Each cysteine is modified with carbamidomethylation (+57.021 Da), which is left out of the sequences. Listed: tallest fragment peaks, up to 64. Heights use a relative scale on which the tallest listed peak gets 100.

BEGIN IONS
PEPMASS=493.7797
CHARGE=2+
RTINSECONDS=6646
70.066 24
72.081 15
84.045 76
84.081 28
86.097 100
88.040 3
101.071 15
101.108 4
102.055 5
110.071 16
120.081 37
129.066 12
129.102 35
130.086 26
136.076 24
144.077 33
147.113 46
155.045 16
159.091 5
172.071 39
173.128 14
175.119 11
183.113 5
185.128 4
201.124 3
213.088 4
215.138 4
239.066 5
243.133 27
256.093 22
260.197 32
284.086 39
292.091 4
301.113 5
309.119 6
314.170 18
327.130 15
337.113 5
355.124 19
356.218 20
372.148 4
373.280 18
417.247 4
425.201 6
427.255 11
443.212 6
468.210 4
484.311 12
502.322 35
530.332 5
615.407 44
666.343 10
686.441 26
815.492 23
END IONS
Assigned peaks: y1 (147.113), y2 (260.197), y3 (373.280), y4 (502.322), y5 (615.407), y6 (686.441), y7 (815.492), b1 (172.071), b2 (301.113), b3 (372.148), y1-H2O (129.102), y1-NH3 (130.086), y4-H2O (484.311), b2-NH3 (284.086), b3-NH3 (355.124), b4-NH3 (468.210), a1 (144.077), internal-AL (185.128), internal-LE-CO (215.138), internal-LE (243.133), internal-EAL (314.170), internal-LEL (356.218), internal-ALEL (427.255), internal-EALE (443.212), E-H2O immonium (84.045), K-NH3 immonium (84.081), L/I immonium (86.097), Q immonium (101.071), K immonium (101.108), E immonium (102.055)
Peptide candidates:
* (+43.01)-QEALELIK	0.60
Observed mass: 985.545 Da

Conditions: The sample was digested using trypsin. MS/MS acquired on Q Exactive Plus.